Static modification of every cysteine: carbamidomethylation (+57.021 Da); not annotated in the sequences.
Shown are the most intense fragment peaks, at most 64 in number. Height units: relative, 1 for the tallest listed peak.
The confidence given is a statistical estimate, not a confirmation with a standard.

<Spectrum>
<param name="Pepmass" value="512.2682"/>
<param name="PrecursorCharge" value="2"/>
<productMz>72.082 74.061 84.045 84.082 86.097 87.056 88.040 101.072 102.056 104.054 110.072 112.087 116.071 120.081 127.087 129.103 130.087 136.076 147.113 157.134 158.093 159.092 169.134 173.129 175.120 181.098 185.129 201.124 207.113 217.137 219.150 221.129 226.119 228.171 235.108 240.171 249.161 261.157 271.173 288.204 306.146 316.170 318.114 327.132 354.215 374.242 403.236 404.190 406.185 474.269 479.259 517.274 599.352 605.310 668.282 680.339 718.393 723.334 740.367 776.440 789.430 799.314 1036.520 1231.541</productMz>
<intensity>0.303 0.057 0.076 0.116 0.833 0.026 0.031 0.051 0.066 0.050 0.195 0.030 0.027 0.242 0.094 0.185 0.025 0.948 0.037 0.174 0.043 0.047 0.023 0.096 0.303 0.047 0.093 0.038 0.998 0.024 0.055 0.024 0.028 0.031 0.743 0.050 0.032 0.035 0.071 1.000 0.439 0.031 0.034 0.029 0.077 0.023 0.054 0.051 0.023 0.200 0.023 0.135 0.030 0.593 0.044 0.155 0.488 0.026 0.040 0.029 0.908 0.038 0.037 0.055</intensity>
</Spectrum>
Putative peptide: AYALMADIR - 99%
PTMs: none; Elemental formula: C45H74N12O13S; Precursor error: -0.1 ppm; Share of listed intensity explained: 73%; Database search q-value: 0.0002; Source protein: Phosphoribosylamine--glycine ligase (purD, A0A7H8UAF3); Order not shown by the fragments: A1-Y2, A6-D7
Peaks accounted for: {"L/I immonium": 86.097, "D immonium": 88.040, "M immonium": 104.054, "R-NH3 immonium": 112.087, "Y immonium": 136.076, "int. AL-CO": 157.134, "y1-NH3": 158.093, "y1": 175.120, "int. AL": 185.129, "a2": 207.113, "b2": 235.108, "y2": 288.204, "b3": 306.146, "int. ALM": 316.170, "int. MAD": 318.114, "y4": 474.269, "y5": 605.310, "y6": 718.393, "y7": 789.430}

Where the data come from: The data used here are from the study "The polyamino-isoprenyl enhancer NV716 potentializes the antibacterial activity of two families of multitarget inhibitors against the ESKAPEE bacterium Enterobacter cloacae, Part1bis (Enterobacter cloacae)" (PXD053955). Source organism: Enterobacter cloacae. The study tests whether the membrane-permeabilizing enhancer NV716 lets oxadiazolone (OX) and cyclipostin/cyclophostin (CyC) inhibitors act on Enterobacter cloacae. It identifies their protein targets by click-chemistry activity-based protein profiling. Cultures were treated with alkyne probes iBPyneOX or CyC32yne plus NV716, or DMSO plus NV716 as the control. Biotin-clicked proteins were enriched on streptavidin and compared by label-free quantification. Sample conditions: strain: ATCC 23355; material: cell lysate; extract: streptavidin enrichment of click-labelled proteins. Digest: trypsin. MS/MS acquired on Q Exactive Plus. Fragment m/z values are singly charged equivalents where a charge could be assigned, and as recorded otherwise.